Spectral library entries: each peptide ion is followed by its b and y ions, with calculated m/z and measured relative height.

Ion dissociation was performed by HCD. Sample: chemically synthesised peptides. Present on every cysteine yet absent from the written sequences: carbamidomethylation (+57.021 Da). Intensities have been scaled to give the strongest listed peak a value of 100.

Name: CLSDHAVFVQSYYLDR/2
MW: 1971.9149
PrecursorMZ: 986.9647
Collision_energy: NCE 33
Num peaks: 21
175.119 100 y1
274.122 26 b2
290.146 8 y2
361.154 12 b3
403.230 11 y3
476.181 19 b4
566.293 17 y4
613.240 40 b5
684.277 60 b6
729.357 11 y5
749.378 12 y12²⁺
783.345 40 b7
816.389 24 y6
930.414 18 b8
944.447 48 y7
1029.482 13 b9
1043.516 49 y8
1190.584 99 y9
1289.652 69 y10
1360.690 52 y11
1699.807 8 y14

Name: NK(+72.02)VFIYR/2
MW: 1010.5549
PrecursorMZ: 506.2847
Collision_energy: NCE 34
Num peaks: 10
175.119 37 y1
315.166 49 b2
338.182 13 y2
414.235 9 b3
449.263 1 y6²⁺
451.266 15 y3
598.335 80 y4
674.387 1 b5
697.403 100 y5
897.519 7 y6

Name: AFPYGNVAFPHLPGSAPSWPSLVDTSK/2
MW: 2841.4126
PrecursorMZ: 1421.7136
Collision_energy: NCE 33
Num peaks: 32
147.113 8 y1
219.113 6 b2
234.145 13 y2
316.166 6 b3
335.193 29 y3
450.219 44 y4
479.229 3 b4
536.250 5 b5
549.288 25 y5
650.293 6 b6
662.372 11 y6
749.362 19 b7
820.399 14 b8
846.457 100 y8
938.484 5 y18²⁺
967.467 17 b9
1032.536 20 y9
1119.568 4 y10
1201.579 27 b11
1216.621 45 y11
1287.658 18 y12
1312.661 6 y25²⁺
1314.663 37 b12
1374.690 4 y13
1431.711 6 y14
1528.764 68 y15
1555.769 4 b15
1626.806 6 b16
1641.848 8 y16
1778.907 7 y17
1875.960 22 y18
1996.970 4 b19

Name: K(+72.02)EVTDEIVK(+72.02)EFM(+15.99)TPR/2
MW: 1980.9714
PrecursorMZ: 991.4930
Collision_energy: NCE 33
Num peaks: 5
175.119 100 y1
330.166 60 b2
429.234 35 b3
796.366 40 y6
996.482 32 y7

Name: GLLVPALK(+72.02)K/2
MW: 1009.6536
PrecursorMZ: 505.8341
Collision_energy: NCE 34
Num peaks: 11
147.113 8 y1
171.113 27 b2
284.197 59 b3
314.705 17 y5²⁺
347.229 24 y2
383.265 1 b4
460.313 14 y3
531.350 8 y4
628.403 100 y5
727.471 14 y6
840.555 4 y7

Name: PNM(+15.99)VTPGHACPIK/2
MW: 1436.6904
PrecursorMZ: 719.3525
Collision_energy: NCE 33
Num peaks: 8
147.113 29 y1
212.103 76 b2
260.197 8 y2
357.250 37 y3
359.138 100 b3
458.207 33 b4
559.254 14 b5
782.398 14 y7